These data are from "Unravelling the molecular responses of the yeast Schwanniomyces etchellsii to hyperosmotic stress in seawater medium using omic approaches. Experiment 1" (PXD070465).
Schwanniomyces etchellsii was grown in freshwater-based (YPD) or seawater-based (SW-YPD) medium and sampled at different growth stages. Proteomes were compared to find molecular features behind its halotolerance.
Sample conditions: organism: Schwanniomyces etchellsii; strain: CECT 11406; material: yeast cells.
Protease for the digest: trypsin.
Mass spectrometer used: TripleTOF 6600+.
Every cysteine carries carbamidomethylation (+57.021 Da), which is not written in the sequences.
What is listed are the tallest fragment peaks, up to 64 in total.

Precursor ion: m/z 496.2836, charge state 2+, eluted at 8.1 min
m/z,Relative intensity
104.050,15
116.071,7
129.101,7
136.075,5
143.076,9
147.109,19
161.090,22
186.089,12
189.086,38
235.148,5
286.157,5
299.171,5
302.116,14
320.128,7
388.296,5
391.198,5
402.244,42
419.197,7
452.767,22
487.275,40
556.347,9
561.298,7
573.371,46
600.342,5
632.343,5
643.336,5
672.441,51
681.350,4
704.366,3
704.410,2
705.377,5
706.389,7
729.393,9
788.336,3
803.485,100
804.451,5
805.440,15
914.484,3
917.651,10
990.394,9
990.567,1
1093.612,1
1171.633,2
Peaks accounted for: y3 +LKK (388.296), y5 +NA (573.371), y6 +V (672.441), y7 +M (803.485), y7^2 (402.244), y8^2 +T (452.767), b2 +ST (189.086), b3 +M (320.128), b4 +V (419.197), y1-H2O (129.101), y5-NH3 (556.347), b3-H2O (302.116), a2 (161.090), a4 (391.198), parent-H2O^2 (487.275), internal-NA (186.089), internal-NAL (299.171), immonium M (104.050)
Candidate sequences:
1. STMVNALKK | high, 99%
Mods: none
Theoretical neutral mass: 990.5532 Da
Error: -0.6 ppm
Share of listed intensity explained: 75%
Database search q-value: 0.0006
Observed mass: 990.553 Da